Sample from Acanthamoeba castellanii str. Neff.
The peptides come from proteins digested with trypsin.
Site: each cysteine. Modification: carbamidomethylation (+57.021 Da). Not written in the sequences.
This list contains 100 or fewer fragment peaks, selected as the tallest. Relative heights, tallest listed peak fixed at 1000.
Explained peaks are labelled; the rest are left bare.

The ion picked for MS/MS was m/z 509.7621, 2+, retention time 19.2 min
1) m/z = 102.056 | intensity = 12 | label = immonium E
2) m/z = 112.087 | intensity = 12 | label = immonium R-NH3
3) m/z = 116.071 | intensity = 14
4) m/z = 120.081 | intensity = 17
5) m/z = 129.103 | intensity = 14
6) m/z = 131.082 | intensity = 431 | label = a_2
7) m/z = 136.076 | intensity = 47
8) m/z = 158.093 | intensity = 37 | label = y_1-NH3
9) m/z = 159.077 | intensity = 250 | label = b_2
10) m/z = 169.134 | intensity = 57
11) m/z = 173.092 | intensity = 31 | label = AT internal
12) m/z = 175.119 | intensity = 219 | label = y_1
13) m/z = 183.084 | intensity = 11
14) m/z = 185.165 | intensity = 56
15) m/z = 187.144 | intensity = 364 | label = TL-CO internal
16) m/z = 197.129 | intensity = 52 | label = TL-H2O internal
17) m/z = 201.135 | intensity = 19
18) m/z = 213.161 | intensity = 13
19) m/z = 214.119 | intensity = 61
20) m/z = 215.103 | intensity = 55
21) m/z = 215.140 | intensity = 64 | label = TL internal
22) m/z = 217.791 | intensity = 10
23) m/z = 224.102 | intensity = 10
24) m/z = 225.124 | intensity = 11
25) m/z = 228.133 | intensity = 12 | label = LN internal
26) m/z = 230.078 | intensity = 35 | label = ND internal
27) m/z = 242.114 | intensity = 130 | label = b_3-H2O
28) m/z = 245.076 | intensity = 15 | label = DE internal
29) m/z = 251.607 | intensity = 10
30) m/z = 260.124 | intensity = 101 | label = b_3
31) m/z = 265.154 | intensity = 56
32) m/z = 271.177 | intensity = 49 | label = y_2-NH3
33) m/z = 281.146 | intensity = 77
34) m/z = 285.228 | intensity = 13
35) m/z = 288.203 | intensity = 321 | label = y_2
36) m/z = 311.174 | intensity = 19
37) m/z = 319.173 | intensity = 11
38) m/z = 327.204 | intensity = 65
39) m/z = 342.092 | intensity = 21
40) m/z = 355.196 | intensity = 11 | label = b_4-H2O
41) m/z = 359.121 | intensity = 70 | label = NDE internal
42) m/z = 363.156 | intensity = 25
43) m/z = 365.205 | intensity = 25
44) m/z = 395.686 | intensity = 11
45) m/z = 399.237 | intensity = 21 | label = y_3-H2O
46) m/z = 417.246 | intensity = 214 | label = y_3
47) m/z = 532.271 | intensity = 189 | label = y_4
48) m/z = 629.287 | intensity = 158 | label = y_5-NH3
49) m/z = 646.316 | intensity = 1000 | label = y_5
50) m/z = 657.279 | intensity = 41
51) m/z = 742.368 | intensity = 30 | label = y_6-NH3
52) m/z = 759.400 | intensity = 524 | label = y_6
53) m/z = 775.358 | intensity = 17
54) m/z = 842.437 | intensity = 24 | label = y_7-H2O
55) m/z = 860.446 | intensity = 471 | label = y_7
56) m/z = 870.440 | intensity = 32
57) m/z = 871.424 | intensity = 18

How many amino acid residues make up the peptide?
Residue count: 9.

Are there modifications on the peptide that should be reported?
No, there is none to report.

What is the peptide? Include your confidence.
SATLNDEIR (almost certain)

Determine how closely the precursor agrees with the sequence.
From the calculated m/z, 509.7618, an error of +0.5 ppm follows.

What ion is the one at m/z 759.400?
What appears at m/z 759.400 is y_6, namely the last 6 residues (LNDEIR), charge 1+.

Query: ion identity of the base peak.
Assignment for m/z 646.316: y_5, i.e. the last 5 residues (NDEIR), charge 1+.

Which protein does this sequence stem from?
RNA helicase (ACA1_349660, L8GJC9), residues 230 to 238.